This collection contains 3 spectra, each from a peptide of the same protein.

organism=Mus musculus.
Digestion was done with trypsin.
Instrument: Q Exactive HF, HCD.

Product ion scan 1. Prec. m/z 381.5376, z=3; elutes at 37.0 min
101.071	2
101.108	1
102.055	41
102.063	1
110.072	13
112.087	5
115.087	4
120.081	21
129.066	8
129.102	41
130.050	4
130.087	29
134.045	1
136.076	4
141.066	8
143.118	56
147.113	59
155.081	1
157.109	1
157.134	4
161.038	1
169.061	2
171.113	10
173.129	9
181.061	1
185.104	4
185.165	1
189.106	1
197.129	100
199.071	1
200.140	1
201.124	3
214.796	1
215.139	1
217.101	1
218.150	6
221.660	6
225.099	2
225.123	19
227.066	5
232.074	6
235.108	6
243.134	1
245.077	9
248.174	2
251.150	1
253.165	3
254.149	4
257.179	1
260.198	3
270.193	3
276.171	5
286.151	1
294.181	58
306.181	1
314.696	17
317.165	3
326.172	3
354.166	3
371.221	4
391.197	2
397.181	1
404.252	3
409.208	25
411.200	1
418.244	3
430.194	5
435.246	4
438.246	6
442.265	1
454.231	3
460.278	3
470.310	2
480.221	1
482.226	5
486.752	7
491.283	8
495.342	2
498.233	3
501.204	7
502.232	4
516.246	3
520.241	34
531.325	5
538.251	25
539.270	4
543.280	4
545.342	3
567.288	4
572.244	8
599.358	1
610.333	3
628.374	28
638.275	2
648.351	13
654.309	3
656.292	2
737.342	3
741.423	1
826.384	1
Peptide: GLCGAIHSSVAK
Confidence: 99%
Next best: n/a
Marked peaks:
  147.113 y1
  143.118 a2
  129.102 y1-H2O
  130.087 y1-NH3
  110.072 immonium H
  171.113 b2
  491.283 y5
  486.752 y10^2
  232.074 int CGA
  218.150 y2
  435.246 y9^2
  371.221 y7^2
  404.252 y4
  201.124 y2-NH3
  610.333 y6-H2O
  454.231 b10-H2O^2
  741.423 y7
  411.200 int HSSV
  826.384 b9
  101.108 immonium K
  200.140 y2-H2O

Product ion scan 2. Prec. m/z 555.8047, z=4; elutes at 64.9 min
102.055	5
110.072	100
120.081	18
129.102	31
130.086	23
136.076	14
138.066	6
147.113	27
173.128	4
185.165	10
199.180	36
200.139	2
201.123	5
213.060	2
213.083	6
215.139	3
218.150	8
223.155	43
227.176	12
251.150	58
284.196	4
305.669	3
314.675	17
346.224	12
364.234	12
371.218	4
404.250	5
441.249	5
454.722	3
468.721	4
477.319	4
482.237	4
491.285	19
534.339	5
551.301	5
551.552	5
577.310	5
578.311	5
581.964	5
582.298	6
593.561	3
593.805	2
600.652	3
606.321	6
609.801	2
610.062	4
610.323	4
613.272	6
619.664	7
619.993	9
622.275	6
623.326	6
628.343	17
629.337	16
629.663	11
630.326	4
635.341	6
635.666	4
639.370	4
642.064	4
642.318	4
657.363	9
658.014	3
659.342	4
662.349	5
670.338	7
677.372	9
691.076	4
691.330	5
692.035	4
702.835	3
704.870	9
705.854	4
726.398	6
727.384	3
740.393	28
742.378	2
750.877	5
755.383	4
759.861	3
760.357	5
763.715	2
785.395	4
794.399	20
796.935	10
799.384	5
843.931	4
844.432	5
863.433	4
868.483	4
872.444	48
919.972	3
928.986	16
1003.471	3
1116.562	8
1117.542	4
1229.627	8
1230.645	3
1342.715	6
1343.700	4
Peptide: HLIIGVSSDRGLCGAIHSSVAK
Confidence: 99%
Next best: n/a
Marked peaks:
  110.072 immonium H
  251.150 b2
  872.444 y18^2
  223.155 a2
  199.180 int LI-CO
  129.102 y1-H2O
  740.393 b15^2
  147.113 y1
  130.086 y1-NH3
  794.399 y16^2
  491.285 y5
  628.343 y6
  314.675 y6^2
  928.986 y19^2
  346.224 b3-H2O
  364.234 b3
  227.176 int LI
  796.935 b16^2
  704.870 b14^2
  657.363 y20^3
  619.993 y19^3 M+1
  218.150 y2
  619.664 y19^3
  582.298 y18^3 M+1
  606.321 b18^3
  844.432 y17^2 M+1
  551.301 precursor-H2O^4
  577.310 b17^3
  404.250 y4
  581.964 y18^3
  750.877 y15^2
  534.339 b5
  551.552 precursor-NH3^4
  201.123 y2-NH3
  610.323 y6-H2O
  785.395 y16-H2O^2
  692.035 b21^3
  843.931 y17^2
  863.433 y18-H2O^2
  371.218 y7^2
  477.319 b4
  284.196 int IIG
  919.972 y19-H2O^2
  305.669 y6-H2O^2
  200.139 y2-H2O
  742.378 y15-NH3^2

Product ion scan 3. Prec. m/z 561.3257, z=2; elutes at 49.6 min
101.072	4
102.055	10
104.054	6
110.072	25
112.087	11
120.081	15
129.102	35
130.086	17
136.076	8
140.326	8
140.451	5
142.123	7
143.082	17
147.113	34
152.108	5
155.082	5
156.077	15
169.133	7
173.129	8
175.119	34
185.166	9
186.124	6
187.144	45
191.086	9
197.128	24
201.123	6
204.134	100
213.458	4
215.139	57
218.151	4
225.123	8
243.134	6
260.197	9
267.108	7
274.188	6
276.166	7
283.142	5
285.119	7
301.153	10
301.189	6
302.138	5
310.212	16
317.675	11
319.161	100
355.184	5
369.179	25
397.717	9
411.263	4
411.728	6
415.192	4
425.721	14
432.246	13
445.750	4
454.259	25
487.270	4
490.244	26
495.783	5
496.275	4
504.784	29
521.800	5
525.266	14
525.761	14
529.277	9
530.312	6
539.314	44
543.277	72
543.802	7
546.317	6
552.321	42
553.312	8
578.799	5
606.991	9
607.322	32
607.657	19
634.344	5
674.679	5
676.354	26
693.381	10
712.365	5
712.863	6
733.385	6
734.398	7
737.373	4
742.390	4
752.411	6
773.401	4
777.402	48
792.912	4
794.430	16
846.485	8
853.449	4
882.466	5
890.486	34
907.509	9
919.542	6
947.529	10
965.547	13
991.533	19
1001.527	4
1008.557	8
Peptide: LTLTFNRTR
Confidence: 99%
Next best: n/a
Marked peaks:
  215.139 b2
  777.402 y6-NH3
  187.144 a2
  552.321 precursor-H2O^2
  175.119 y1
  890.486 y7-NH3
  504.784 y8^2
  676.354 y5-NH3
  454.259 y7^2
  197.128 b2-H2O
  991.533 y8-NH3
  310.212 b3-H2O
  794.430 y6
  120.081 immonium F
  112.087 immonium R-NH3
  693.381 y5
  947.529 b8
  907.509 y7
  397.717 y6^2
  1008.557 y8
  846.485 b7
  276.166 y2
  546.317 y4
  919.542 a8
  495.783 y8-H2O^2
  496.275 y8-NH3^2
  411.263 b4-H2O
  445.750 y7-NH3^2

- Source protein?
  ATP synthase F(1) complex subunit gamma, mitochondrial (Atp5f1c, Q91VR2).

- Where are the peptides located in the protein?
  HLIIGVSSDRGLCGAIHSSVAK (91-112), GLCGAIHSSVAK (101-112), LTLTFNRTR (271-279).

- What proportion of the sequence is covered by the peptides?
  Residues covered: 31; residues in the protein: 298; coverage: 10%.